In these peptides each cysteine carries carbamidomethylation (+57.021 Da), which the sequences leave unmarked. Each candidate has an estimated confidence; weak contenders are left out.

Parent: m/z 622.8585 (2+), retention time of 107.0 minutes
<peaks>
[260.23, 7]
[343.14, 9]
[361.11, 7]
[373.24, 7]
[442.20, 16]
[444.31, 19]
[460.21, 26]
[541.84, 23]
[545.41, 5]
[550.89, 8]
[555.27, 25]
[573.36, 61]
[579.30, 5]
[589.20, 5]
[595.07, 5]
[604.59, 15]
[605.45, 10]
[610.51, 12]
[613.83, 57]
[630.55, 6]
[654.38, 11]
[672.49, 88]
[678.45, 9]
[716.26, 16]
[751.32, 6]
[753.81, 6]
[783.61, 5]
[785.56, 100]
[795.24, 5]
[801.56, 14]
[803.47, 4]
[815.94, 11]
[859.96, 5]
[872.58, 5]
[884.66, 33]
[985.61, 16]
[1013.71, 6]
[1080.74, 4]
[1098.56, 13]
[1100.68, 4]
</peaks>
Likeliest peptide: SGSEVLVEALLK
Confidence in the match: very strong, 99%
Mods: none
Elemental formula: C55H97N13O19
Monoisotopic mass: 1243.7024 Da
Matched intensity: 83%
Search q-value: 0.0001
From protein: Acetolactate synthase (ilvB, A0A0H3K9N7)
Residues: 36-47
Protein's organism: Staphylococcus aureus
Assignments: 260.23 [y2], 373.24 [y3], 444.31 [y4], 672.49 [y6], 785.56 [y7], 884.66 [y8], 1013.71 [y9], 1100.68 [y10], 550.89 [y10++], 579.30 [y11++], 361.11 [b4], 460.21 [b5], 801.56 [b8], 872.58 [b9], 985.61 [b10], 1098.56 [b11], 541.84 [y10-H2O++], 343.14 [b4-H2O], 442.20 [b5-H2O], 555.27 [b6-H2O], 654.38 [b7-H2O], 1080.74 [b11-H2O], 545.41 [a6], 573.36 [y5 or b6], 613.83 [parent-H2O++]

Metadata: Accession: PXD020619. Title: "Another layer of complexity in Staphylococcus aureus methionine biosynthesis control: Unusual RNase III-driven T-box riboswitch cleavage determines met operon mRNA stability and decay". Sample: Staphylococcus aureus subsp. aureus str. Newman. Digestion was done with trypsin. MS/MS fragmentation: CID. Expect fragment mass errors of up to 0.5 m/z.